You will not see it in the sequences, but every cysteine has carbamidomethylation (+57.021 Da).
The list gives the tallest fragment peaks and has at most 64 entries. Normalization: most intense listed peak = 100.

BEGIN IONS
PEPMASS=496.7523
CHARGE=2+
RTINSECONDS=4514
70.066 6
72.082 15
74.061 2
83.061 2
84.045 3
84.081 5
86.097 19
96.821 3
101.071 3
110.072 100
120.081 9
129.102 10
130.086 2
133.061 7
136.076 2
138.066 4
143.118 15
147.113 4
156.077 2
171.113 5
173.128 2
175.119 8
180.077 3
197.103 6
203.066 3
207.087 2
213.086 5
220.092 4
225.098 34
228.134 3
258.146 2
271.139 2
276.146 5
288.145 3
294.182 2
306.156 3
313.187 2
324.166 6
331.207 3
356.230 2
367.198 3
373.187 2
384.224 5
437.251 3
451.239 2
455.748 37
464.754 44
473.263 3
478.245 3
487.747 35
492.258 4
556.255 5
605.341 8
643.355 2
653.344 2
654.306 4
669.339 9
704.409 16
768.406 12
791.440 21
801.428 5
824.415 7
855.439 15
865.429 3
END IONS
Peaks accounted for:
m/z 175.119: y1
m/z 556.255: y4
m/z 669.339: y5
m/z 768.406: y6
m/z 855.439: y7
m/z 225.098: b2
m/z 324.166: b3
m/z 437.251: b4
m/z 492.258: y4-CH4SO
m/z 605.341: y5-CH4SO
m/z 704.409: y6-CH4SO
m/z 791.440: y7-CH4SO
m/z 207.087: b2-H2O
m/z 306.156: b3-H2O
m/z 653.344: b6-H2O
m/z 197.103: a2
m/z 464.754: precursor-CH4SO 2+
m/z 487.747: precursor-H2O 2+
m/z 72.082: imm. V
m/z 86.097: imm. L/I
m/z 110.072: imm. H
m/z 120.081: imm. F
ID: HSVISFM(ox)R
Confidence: 99%
Mods: oxidation on M7; Calculated mass: 991.4909 Da; Mass error: -0.9 ppm; Cleavages seen: 5 of 7; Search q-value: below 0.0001; Neutral mass: 991.490 Da; Stretches of unproven order: S5-M7

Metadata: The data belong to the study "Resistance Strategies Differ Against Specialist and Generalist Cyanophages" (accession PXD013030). Sample details: organism: Synechococcus; treatment: uninfected. The peptides come from proteins digested with trypsin. Fragmentation by HCD; spectra measured on Q Exactive.